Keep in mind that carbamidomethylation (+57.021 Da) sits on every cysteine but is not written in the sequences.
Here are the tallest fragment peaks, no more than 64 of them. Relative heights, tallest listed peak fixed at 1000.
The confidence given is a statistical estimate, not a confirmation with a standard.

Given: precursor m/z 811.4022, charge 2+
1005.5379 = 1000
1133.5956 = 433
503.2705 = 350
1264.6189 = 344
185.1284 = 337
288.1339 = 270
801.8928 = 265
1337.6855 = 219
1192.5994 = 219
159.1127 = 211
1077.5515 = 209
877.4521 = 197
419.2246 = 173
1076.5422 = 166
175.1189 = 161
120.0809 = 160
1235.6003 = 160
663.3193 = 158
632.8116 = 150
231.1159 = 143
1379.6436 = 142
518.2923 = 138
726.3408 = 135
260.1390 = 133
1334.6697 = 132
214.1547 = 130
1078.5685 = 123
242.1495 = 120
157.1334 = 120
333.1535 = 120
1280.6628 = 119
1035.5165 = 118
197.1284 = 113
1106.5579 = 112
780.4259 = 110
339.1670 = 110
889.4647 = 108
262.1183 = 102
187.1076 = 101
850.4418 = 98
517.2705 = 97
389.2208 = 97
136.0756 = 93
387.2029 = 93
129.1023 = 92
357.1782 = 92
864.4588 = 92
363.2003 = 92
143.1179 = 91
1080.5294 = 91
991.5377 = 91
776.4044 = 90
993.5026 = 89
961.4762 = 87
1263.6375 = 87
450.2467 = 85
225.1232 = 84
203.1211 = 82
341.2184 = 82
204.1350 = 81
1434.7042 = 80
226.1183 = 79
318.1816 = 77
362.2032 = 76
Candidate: TWVEANATQEVFAR
How sure: 90%
Modifications: none
Molecular formula: C72H108N20O23
Monoisotopic mass: 1620.7896 Da
Precursor mass error: +0.1 ppm
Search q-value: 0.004
Precursor neutral mass: 1620.790 Da
Order not fixed by the main ion series: T1-W2, N6-A7, T8-A13
Assigned peaks:
* 120.0809 = immonium F
* 175.1189 = y1
* 260.1390 = a2
* 288.1339 = b2
* 387.2029 = b3
* 850.4418 = y7
* 1035.5165 = y9
* 1106.5579 = y10
* 1235.6003 = y11
* 1334.6697 = y12

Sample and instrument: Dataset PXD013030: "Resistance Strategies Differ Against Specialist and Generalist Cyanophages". The protein sample was treated with trypsin for digestion. The fragmentation method was HCD, and the measurements were made on Q Exactive.